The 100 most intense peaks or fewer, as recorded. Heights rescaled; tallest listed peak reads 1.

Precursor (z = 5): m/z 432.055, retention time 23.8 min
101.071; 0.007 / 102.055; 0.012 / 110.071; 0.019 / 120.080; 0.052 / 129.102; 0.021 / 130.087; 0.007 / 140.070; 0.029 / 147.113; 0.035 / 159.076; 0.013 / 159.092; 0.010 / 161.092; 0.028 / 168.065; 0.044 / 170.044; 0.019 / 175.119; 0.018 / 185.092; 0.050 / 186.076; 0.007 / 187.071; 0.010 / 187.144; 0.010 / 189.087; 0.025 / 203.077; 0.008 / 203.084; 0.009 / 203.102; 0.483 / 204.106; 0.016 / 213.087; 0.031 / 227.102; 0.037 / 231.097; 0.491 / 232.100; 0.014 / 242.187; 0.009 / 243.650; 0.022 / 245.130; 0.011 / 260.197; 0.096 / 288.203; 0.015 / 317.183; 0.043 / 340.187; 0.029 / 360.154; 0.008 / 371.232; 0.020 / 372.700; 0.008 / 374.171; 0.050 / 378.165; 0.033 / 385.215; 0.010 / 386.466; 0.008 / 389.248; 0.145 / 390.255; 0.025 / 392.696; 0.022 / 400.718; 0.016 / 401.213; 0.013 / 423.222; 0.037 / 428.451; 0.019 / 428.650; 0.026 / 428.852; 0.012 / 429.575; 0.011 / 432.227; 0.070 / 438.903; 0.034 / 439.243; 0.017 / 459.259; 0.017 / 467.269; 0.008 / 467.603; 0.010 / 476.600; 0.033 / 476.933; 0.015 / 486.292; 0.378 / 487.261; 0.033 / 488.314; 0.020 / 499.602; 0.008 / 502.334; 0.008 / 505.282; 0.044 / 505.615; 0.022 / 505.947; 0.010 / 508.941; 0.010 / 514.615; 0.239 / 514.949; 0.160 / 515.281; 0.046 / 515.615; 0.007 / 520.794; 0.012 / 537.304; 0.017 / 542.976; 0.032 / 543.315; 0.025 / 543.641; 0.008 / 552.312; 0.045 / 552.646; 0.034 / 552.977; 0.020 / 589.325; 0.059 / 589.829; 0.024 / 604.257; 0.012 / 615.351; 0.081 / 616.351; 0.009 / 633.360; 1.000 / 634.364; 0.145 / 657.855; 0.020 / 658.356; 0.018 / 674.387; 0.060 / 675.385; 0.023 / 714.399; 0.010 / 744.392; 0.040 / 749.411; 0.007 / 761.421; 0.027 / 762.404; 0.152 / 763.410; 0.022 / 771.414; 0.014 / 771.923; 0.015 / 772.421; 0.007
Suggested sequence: LRDVGLRTEHHLNLLTIR
Chance of being right: 99%
Modifications: none
Monoisotopic mass: 2155.2338 Da
Cleavages seen: 10 of 17
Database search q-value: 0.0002
From protein: TrkA-N domain protein (Amuc_0807, B2UQA5)
Protein positions: 161-178
Explained peaks: [(102.055, "immonium E"), (110.071, "immonium H"), (175.119, "y1"), (288.203, "y2"), (385.215, "b3"), (389.248, "y3"), (390.255, "y3+i"), (428.451, "p-18(5+)"), (428.650, "p-17(5+)"), (428.852, "p-17(5+)+i"), (438.903, "b11(3+)"), (467.269, "b4-17"), (476.600, "b12(3+)"), (476.933, "b12(3+)+i"), (502.334, "y4"), (514.615, "b13(3+)"), (514.949, "b13(3+)+i"), (515.281, "b13(3+)+2i"), (515.615, "b13(3+)+3i"), (520.794, "b9(2+)"), (552.312, "b14(3+)"), (552.646, "b14(3+)+i"), (552.977, "b14(3+)+2i"), (589.325, "b10(2+)"), (589.829, "b10(2+)+i"), (657.855, "b11(2+)"), (658.356, "b11(2+)+i"), (714.399, "b12(2+)"), (762.404, "b13-18(2+)"), (771.414, "b13(2+)")]
Probably co-isolated: TEFPELK, charge 2, m/z 432.23; its peaks: y1 147.113, b2 231.097, y2 260.197, b3 378.165, y4 486.292, b5 604.257, y5 633.360

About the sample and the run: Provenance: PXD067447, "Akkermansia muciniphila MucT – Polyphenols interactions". This one is from Akkermansia muciniphila ATCC BAA-835. The sample: strain: MucT (ATCC BAA-835); material: cells; medium: basal medium; treatment: vehicle control; time: 12 h. Cleaved with trypsin. Instrument = Orbitrap Exploris 480; fragmentation = HCD.